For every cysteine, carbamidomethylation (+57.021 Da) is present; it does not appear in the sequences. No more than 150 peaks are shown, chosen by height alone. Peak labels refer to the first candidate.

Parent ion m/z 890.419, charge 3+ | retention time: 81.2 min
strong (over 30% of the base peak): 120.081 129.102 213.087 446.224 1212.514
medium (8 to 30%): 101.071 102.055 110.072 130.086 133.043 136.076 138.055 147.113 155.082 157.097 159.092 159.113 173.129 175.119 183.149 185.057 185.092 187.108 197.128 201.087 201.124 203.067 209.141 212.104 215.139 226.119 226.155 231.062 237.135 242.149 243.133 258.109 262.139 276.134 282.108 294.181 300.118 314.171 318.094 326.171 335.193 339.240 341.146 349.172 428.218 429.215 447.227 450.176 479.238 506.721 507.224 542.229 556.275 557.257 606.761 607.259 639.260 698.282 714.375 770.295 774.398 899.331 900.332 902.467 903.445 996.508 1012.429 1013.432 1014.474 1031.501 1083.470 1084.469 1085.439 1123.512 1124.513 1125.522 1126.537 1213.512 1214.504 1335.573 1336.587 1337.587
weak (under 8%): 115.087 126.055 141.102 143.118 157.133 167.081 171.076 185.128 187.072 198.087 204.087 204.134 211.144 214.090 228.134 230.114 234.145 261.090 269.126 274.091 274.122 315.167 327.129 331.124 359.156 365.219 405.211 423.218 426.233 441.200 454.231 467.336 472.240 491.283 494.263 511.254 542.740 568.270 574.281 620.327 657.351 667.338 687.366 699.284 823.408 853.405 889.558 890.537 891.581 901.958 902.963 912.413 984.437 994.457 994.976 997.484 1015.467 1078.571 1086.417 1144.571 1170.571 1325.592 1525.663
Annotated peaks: [(101.071, "immonium Q"), (102.055, "immonium E"), (110.072, "immonium H"), (129.102, "y1-18"), (130.086, "y1-17"), (133.043, "immonium C(cam)"), (147.113, "y1"), (262.139, "y2"), (282.108, "internal PSD-18"), (300.118, "internal PSD"), (314.171, "internal ELA"), (349.172, "y3"), (426.233, "internal SLQP"), (428.218, "y4-18"), (446.224, "y4"), (447.227, "y4 M+1"), (450.176, "b8^2+"), (479.238, "b5"), (506.721, "b9^2+"), (507.224, "b9^2+ M+1"), (542.229, "b10^2+"), (556.275, "y5-18"), (557.257, "y5-17"), (574.281, "y5"), (606.761, "b11^2+"), (607.259, "b11^2+ M+1"), (639.260, "b6"), (687.366, "y6"), (770.295, "b7"), (774.398, "y7"), (903.445, "y8"), (984.437, "a9"), (1012.429, "b9"), (1013.432, "b9 M+1"), (1014.474, "y9-17"), (1031.501, "y9"), (1083.470, "b10"), (1084.469, "b10 M+1"), (1144.571, "y10"), (1212.514, "b11"), (1213.512, "b11 M+1"), (1325.592, "b12"), (1525.663, "b14")]
Best candidate: HGQGVCMELAEIEAIQESLQPSDK - 99%
Intensity explained: 39% | Protein: Insulin-like growth factor-binding protein 4 (IGFBP4, P22692) | Protein's organism: Homo sapiens | Order not shown by the fragments: H1-V5, E13-A14

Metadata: The sample material stems from Homo sapiens. Proteome profiling of primary human endothelial cells and fibroblasts stimulated with interleukin 1-beta, fractionated into secreted, cytoplasmic and nuclear proteins, to define cell type-specific inflammatory signatures. This dataset holds the secreted proteins (supernatant) of untreated dermal fibroblasts, in three biological replicates, each injected twice. Experimental condition: strain: normal human dermal fibroblasts (primary); material: cell culture supernatant (secreted proteins); treatment: untreated control; method: label-free DDA, Q Exactive. Acquired with HCD fragmentation.